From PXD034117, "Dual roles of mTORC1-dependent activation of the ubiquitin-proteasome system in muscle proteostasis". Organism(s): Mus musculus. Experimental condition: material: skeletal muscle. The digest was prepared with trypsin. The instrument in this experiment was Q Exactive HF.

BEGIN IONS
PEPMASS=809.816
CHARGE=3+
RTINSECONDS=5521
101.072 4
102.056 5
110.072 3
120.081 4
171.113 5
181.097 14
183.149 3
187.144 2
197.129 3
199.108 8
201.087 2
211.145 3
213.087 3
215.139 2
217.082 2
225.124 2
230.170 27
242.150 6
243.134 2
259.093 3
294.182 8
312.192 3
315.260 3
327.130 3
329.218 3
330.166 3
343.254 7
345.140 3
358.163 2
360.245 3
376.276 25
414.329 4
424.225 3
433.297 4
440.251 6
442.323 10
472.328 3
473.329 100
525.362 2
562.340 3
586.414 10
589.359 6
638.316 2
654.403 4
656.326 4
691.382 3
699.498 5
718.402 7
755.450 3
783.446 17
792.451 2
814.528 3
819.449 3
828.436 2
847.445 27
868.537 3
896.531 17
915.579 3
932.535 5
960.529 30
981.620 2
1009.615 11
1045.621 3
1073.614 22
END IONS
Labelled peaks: Imm-Q at 101.072, Imm-E at 102.056, int PT-CO at 171.113, int PT-H2O at 181.097, int LP-CO at 183.149, int TL-CO at 187.144, int TL-H2O at 197.129, int PT at 199.108, int LP at 211.145, int TL at 215.139, int TD at 217.082, int EL-H2O at 225.124, cleaved tag at 230.170, int LQ at 242.150, int EL at 243.134, int EE at 259.093, int LPT-H2O at 294.182, int LPT at 312.192, a(1) at 315.260, int QTD-H2O at 327.130, int TDL at 330.166, b(1) at 343.254, int QTD at 345.140, y(1) at 376.276, a(2) at 414.329, int PTLQ at 440.251, b(2) at 442.323, y(2) at 473.329, b(3)-CH4SO at 525.362, y(3) at 586.414, b(3) at 589.359, b(4)-CH4SO at 654.403, int PTLQTD at 656.326, y(4) at 699.498, b(4) at 718.402, b(5)-CH4SO at 783.446, y(5) at 814.528, a(5) at 819.449, b(5) at 847.445, b(6)-CH4SO at 896.531, y(6) at 915.579, a(6) at 932.535, b(6) at 960.529, b(7)-CH4SO at 1009.615, a(7) at 1045.621, b(7) at 1073.614
Peptide: (+229.16)-LVM(+15.99)EELLPTLQTDLLPK(+229.16)
Reliability: 99%
Alternatives: nothing close
PTMs: a TMT 6/10/11-plex tag on the N-terminus, oxidation on M3 and a TMT 6/10/11-plex tag on K17
Calculated mass: 2426.4112 Da
Matched intensity: 90%
Bonds covered: 13 of 16
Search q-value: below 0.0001
From protein: Protein Niban 1 (Niban1, Q3UW53)
Order taken from the database: P8-Q11